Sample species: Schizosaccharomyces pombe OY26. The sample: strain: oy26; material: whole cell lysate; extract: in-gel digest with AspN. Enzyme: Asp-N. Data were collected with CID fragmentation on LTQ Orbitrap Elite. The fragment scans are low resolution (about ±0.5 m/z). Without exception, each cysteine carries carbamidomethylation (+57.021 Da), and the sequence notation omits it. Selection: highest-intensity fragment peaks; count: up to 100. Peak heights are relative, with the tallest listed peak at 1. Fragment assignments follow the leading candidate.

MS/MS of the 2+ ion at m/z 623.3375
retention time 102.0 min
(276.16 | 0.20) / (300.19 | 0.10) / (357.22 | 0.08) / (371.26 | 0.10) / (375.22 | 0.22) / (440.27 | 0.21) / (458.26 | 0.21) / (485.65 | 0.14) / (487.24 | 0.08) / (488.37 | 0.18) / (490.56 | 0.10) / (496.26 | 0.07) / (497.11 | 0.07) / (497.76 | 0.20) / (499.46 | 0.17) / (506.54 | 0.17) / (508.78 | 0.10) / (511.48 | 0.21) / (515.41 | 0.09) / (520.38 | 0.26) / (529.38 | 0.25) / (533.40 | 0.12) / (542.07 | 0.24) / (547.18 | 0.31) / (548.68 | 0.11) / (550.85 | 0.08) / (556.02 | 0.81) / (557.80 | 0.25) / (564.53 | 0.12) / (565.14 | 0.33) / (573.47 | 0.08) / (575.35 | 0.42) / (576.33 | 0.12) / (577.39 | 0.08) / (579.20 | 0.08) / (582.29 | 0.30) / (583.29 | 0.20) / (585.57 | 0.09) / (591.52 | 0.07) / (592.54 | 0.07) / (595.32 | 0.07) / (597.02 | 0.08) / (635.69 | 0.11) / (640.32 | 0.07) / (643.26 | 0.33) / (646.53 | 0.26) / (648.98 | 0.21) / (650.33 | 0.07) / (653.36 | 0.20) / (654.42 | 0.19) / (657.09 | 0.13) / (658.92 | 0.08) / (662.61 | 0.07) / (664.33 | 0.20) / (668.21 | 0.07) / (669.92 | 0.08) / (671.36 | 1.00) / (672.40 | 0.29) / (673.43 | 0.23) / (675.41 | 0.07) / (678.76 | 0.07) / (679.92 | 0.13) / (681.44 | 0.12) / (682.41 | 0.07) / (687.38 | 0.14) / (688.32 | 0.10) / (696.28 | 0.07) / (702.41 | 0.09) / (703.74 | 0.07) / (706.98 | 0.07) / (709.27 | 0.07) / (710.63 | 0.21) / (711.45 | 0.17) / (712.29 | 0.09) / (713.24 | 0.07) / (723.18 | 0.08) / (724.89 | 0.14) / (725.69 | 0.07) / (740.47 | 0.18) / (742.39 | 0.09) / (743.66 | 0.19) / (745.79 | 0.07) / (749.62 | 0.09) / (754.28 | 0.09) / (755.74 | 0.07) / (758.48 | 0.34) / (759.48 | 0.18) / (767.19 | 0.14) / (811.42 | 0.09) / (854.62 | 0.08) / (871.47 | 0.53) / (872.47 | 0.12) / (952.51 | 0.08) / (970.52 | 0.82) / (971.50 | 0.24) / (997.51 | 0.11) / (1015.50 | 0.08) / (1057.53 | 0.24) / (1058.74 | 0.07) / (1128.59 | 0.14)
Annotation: 276.16 [y3 +SAV]; 375.22 [y4 +V]; 488.37 [y5 +I]; 575.35 [y6 +S]; 646.53 [y7 +A]; 759.48 [y8 +L]; 487.24 [b4]; 671.36 [b6 +LA]; 758.48 [b7 +S]; 871.47 [b8 +I]; 970.52 [b9 +V]; 1057.53 [b10 +S]; 1128.59 [b11 +A]; 357.22 [y4-H2O]; 582.29 [b5-H2O]; 653.36 [b6-H2O]; 952.51 [b9-H2O]; 576.33 [y6 M+1]; 672.40 [b6 M+1]; 872.47 [b8 M+1]; 971.50 [b9 M+1]
Best candidate: DKNELASIVSAV
Estimated confidence: 99%
PTMs: none
Calculated mass: 1244.6612 Da
Precursor error: -0.6 ppm
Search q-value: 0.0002
Protein match: Large ribosomal subunit protein eL8 (rpl8, O13672)
Observed mass: 1244.660 Da